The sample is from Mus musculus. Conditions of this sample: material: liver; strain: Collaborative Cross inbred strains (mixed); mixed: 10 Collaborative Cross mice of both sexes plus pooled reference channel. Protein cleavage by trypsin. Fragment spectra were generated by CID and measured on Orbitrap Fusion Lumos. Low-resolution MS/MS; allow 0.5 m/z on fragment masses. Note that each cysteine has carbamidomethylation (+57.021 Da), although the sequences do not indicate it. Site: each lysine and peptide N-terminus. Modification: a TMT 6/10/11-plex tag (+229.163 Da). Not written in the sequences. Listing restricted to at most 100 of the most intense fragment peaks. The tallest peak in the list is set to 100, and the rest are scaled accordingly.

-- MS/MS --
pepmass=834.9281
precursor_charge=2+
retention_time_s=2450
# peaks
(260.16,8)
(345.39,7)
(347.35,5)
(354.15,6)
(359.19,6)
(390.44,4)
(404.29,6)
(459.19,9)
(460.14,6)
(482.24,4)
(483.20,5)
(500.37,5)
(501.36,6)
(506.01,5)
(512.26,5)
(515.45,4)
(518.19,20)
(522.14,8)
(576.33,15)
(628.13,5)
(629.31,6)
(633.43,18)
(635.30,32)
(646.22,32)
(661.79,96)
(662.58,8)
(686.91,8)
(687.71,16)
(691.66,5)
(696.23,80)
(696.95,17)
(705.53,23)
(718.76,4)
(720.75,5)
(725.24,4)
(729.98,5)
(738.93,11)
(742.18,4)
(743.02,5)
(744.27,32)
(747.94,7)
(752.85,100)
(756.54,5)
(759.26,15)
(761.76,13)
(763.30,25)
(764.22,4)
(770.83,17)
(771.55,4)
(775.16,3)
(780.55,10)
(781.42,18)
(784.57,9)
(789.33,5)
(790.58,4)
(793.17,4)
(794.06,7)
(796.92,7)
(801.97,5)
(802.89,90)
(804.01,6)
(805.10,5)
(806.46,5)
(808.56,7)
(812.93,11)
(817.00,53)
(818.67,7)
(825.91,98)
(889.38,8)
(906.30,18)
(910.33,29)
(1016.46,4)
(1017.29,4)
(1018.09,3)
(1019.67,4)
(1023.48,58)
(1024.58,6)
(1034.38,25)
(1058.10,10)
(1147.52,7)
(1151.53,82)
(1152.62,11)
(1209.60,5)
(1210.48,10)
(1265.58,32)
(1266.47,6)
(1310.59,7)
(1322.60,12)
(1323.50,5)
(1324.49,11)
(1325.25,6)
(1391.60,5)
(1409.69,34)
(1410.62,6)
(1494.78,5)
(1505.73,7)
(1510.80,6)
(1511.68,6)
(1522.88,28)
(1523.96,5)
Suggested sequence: EYLQM(+15.99)LQNGSLQ (confidence 0.99)
Formula: C69[13C]4H118N17[15N]O24S
Theoretical neutral mass: 1667.8392 Da
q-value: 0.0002
From protein: Cysteine--tRNA ligase, cytoplasmic (Cars1, Q9ER72)
Species: Mus musculus
Neutral mass: 1667.842 Da
What each peak is:
260.16: y2
359.19: b1
404.29: y4
518.19: y5
522.14: b2
629.31: y6-NH3
635.30: b3
646.22: y6
759.26: y7
763.30: b4
764.22: b4 isotope
825.91: precursor-H2O²⁺
889.38: y8-NH3
906.30: y8
910.33: b5
1016.46: y9-H2O
1023.48: b6
1024.58: b6 isotope
1034.38: y9
1147.52: y10
1151.53: b7
1152.62: b7 isotope
1265.58: b8
1266.47: b8 isotope
1310.59: y11
1322.60: b9
1323.50: b9 isotope
1391.60: b10-H2O
1409.69: b10
1410.62: b10 isotope
1505.73: b11-NH3